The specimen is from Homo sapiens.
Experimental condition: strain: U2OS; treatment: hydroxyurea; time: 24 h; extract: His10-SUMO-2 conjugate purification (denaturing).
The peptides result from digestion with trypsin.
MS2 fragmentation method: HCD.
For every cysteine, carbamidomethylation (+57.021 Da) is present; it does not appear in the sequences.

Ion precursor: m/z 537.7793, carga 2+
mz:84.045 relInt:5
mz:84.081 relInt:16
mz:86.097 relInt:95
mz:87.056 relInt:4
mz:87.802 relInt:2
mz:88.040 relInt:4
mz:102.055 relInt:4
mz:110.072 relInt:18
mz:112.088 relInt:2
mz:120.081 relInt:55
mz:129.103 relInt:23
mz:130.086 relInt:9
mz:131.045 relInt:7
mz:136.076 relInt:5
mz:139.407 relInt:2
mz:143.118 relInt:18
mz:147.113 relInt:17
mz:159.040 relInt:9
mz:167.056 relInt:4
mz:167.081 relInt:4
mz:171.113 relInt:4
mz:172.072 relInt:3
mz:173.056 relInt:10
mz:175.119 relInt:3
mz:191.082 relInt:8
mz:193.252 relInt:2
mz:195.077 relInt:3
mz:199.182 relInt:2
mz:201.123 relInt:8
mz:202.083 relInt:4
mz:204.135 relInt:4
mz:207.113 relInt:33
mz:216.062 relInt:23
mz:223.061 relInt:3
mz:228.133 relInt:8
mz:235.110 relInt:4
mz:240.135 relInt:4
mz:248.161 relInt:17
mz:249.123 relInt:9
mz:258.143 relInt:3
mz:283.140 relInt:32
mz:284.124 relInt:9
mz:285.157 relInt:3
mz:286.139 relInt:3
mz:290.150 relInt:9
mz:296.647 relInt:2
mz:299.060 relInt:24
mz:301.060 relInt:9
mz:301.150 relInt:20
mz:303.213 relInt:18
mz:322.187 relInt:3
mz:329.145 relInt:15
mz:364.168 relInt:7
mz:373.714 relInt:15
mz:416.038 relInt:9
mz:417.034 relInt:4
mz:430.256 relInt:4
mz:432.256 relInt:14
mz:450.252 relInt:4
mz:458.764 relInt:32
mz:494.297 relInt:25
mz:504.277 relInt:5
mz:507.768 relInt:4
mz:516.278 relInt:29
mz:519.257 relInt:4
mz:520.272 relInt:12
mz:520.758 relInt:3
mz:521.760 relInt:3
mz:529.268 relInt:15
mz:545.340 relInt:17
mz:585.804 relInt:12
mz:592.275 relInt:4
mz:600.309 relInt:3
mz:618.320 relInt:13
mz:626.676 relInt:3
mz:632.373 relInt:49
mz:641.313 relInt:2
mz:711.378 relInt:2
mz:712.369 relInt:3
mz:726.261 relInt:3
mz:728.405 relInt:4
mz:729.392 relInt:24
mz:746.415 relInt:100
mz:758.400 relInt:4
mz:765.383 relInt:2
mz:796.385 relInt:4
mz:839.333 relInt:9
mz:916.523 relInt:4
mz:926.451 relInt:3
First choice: (carb)-DGINSLERK [99%]
Mods: carbamylation on the N-terminus
Calculated monoisotopic mass: 1073.5465 Da
Precursor mass error: -2.3 ppm
From protein: Lysine-specific demethylase 5B (KDM5B, Q9UGL1)
Protein positions: 1401-1409
Observed mass: 1073.544 Da
Order not fixed by the main ion series: none
Ions assigned: 84.045 = imm(E-H2O) | 84.081 = imm(K-NH3) | 86.097 = imm(L/I) | 87.056 = imm(N) | 88.040 = imm(D) | 102.055 = imm(E) | 112.088 = imm(R-NH3) | 129.103 = y1-H2O | 130.086 = y1-NH3 | 131.045 = a1 | 143.118 = internal GI-CO | 147.113 = y1 | 159.040 = b1 | 171.113 = internal GI | 201.123 = internal SL | 202.083 = internal NS | 216.062 = b2 | 228.133 = internal IN | 285.157 = internal GIN | 301.150 = a3 | 303.213 = y2 | 329.145 = b3 | 373.714 = y6²⁺ | 430.256 = y7²⁺ | 432.256 = y3 | 450.252 = y8-NH3²⁺ | 458.764 = y8²⁺ | 529.268 = p-NH3²⁺ | 545.340 = y4 | 632.373 = y5 | 728.405 = y6-H2O | 729.392 = y6-NH3 | 746.415 = y6 | 916.523 = y8